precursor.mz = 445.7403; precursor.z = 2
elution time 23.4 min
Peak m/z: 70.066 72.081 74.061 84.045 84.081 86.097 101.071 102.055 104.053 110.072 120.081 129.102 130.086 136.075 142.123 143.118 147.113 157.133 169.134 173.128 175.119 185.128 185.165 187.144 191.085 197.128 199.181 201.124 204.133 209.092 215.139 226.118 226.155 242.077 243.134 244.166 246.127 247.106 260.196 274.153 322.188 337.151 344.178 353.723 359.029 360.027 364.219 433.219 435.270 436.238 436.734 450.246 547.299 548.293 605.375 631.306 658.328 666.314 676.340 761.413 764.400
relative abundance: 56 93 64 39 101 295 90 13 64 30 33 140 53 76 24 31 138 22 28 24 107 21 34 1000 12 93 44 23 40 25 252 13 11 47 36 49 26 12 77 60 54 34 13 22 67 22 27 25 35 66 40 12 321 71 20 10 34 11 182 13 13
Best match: TIEPQFR
P(correct): 99%
Chemical formula: C40H63N11O12
Theoretical neutral mass: 889.4658 Da
Precursor mass error: +0.3 ppm
Explained intensity: 63%
Protein: Alpha-galactosidase (PSYICH_LOCUS485, A0A9P0G5B0)
Location: 293-299
Stretches of unproven order: T1-I2
Fragment matches:
175.119,y1
322.188,y2
450.246,y3
547.299,y4
274.153,y4++
676.340,y5
215.139,b2
344.178,b3
433.219,y3-NH3
658.328,y5-H2O
197.128,b2-H2O
74.061,a1
187.144,a2
436.734,precursor-H2O++
226.118,int PQ
243.134,int IE
70.066,immonium P
84.045,immonium E-H2O
86.097,immonium L/I
101.071,immonium Q
102.055,immonium E
120.081,immonium F

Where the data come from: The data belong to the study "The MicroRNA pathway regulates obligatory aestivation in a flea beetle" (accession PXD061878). Material from Psylliodes chrysocephalus was analysed. The sample: material: whole body, adult females (pool of 4). Cleaved with trypsin. For these measurements the instrument was Q Exactive and fragmentation was done by HCD.